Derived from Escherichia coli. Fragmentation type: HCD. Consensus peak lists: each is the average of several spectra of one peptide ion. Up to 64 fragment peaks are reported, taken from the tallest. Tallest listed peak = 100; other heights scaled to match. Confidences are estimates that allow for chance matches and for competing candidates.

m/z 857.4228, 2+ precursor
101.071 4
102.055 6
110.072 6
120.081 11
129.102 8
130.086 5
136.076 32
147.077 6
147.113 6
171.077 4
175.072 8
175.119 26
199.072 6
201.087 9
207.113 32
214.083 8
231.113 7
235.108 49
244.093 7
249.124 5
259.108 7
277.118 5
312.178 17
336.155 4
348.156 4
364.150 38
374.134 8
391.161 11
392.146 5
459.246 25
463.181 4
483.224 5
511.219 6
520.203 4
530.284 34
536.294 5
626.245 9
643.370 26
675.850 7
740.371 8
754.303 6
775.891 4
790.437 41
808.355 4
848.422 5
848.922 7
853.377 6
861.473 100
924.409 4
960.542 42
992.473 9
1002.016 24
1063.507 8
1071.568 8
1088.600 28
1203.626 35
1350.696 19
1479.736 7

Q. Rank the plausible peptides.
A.
- YAEFDQVAFLAFHR (prob. 0.99)

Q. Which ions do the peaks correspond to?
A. 101.071 imm(Q) | 102.055 imm(E) | 110.072 imm(H) | 120.081 imm(F) | 136.076 imm(Y) | 175.119 y1 | 201.087 int(AE) | 207.113 a2 | 235.108 b2 | 244.093 int(DQ) | 249.124 int(EF-CO) | 259.108 int(EF-H2O) | 277.118 int(EF) | 312.178 y2 | 336.155 a3 | 348.156 int(AEF) | 364.150 b3 | 374.134 int(EFD-H2O) | 391.161 int(FDQ) | 392.146 int(EFD) | 459.246 y3 | 463.181 int(AEFD) | 483.224 a4 | 511.219 b4 | 520.203 int(EFDQ) | 530.284 y4 | 536.294 y9-NH3++ | 626.245 b5 | 643.370 y5 | 675.850 y11++ | 740.371 y12++ | 754.303 b6 | 775.891 y13++ | 790.437 y6 | 848.422 precursor-H2O++ | 848.922 precursor-H2O++ isotope | 853.377 b7 | 861.473 y7 | 924.409 b8 | 960.542 y8 | 1071.568 y9-NH3 | 1088.600 y9 | 1203.626 y10 | 1350.696 y11 | 1479.736 y12

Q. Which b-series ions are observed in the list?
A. b2, b3, b4, b5, b6, b7 and b8.

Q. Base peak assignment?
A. What appears at m/z 861.473 is y7, namely the last 7 residues (AFLAFHR), charge 1+.

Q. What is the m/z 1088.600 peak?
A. m/z: 1088.600 | Ion: y9 | Description: the last 9 residues (QVAFLAFHR), charge 1+